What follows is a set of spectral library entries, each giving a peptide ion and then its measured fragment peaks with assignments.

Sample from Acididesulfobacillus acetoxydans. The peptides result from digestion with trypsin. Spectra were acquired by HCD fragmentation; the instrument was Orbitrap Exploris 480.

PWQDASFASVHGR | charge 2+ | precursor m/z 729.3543
101.071 45 imm(Q)
110.071 68 imm(H)
116.281 29
120.081 88 imm(F)
125.072 219
129.103 132
130.065 29
130.510 47
136.076 39
143.082 42
157.134 32
159.093 127 imm(W)
170.061 42
173.128 30
175.119 100 y1
183.113 35
201.123 35
215.141 42
232.141 134 y2
256.146 455 a2
284.104 36
284.141 595 b2
298.117 41
301.165 30
315.141 29
369.201 132 y3
412.199 181 b3
430.173 52 int. WQD
468.261 65
527.227 185 b4
555.300 139 y5
570.262 37
578.777 39 y11-H2O++
579.274 61 y11-NH3++
587.782 75 y11++
598.255 63
626.339 174 y6
627.766 28
658.346 42
663.309 34
663.794 50
672.308 71 y12-NH3++
680.826 146 y12++
681.316 102
685.296 40 b6
703.367 28
711.392 31
720.349 92 p-H2O++
720.842 123 p-NH3++
773.411 235 y7
805.362 28
860.441 385 y8
873.474 40
931.477 365 y9
986.567 33
1029.486 31 y10-NH3
1046.236 37
1046.506 700 y10
1139.500 28
1156.559 52 y11-H2O
1157.545 188 y11-NH3
1158.526 72
1174.568 999 y11
1360.649 109 y12
Certainty: secure

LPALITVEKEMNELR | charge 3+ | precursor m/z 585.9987
111.098 41
129.103 278
141.103 222 int. PA-CO
157.135 58 int. AL-CO
161.093 71
169.098 524 int. PA
173.130 90 int. TV-CO
175.121 114 y1
183.150 250 a2
185.129 54 int. AL
201.125 74 int. TV
211.146 165 b2
240.136 71
282.183 555 b3
288.204 223 y2
298.219 44
367.274 140 a4
379.616 42
381.250 44
395.266 230 b4
417.254 55 y3
460.241 135 y7++
478.304 66
491.281 50
496.319 110 int. PALIT
515.755 48 y8-H2O++
523.308 291
524.762 161 y8++
525.275 57
531.291 167 y4
542.300 40
542.967 67
548.302 999 y14+++
565.324 45
574.293 98 y9++
574.793 104 y9++ iso1
591.387 42 b6-H2O
595.239 41
595.378 46
624.820 811 y10++
628.880 47
662.333 285 y5
678.416 61
681.363 691 y11++
728.893 51 y12-H2O++
735.940 83
736.433 106
737.904 550 y12++
765.425 47
773.423 935 y13++
784.458 217
791.374 569 y6
813.448 73 y14-NH3++
821.951 488 y14++
919.475 360 y7
921.463 45
1015.572 51
1048.517 397 y8
1050.511 50
1147.594 212 y9
1248.628 314 y10
1250.647 49
1361.723 76 y11
Certainty: secure